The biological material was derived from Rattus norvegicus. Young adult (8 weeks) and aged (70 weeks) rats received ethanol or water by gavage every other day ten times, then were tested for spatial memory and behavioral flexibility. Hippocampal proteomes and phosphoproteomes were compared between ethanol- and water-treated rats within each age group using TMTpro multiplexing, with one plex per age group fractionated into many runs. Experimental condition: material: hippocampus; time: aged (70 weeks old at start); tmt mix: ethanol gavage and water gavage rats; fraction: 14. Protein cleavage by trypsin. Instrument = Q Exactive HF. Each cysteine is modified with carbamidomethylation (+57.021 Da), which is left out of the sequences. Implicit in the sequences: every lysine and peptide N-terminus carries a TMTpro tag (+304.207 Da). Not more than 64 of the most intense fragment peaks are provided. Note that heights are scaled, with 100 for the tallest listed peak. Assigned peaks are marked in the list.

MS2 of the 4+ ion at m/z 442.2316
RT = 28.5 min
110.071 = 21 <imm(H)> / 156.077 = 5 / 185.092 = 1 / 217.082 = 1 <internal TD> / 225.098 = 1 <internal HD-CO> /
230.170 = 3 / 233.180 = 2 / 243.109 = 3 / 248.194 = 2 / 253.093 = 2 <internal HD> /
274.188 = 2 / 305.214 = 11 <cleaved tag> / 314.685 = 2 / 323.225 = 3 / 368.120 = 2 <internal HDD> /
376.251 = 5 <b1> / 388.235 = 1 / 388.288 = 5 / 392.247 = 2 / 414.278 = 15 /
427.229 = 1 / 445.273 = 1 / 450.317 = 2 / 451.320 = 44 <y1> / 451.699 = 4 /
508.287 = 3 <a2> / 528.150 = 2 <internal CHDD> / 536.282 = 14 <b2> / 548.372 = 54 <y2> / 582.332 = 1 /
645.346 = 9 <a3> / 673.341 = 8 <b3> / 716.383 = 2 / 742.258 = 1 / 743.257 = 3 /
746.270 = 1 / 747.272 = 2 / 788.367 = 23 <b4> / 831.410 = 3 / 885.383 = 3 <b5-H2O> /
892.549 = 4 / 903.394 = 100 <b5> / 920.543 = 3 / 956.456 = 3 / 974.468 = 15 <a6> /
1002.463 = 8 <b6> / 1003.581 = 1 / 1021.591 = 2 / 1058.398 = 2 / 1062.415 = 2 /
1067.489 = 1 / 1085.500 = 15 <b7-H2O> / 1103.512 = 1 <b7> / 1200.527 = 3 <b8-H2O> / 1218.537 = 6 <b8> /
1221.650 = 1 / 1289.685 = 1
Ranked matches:
* ACHDDVTDPK	very high
Chemical formula: C62[13C]14H122N16[15N]4O25S
Error: +0.6 ppm
Intensity explained: 80%
Bonds covered: 9 of 9
Organism: Rattus norvegicus
Order taken from the database: none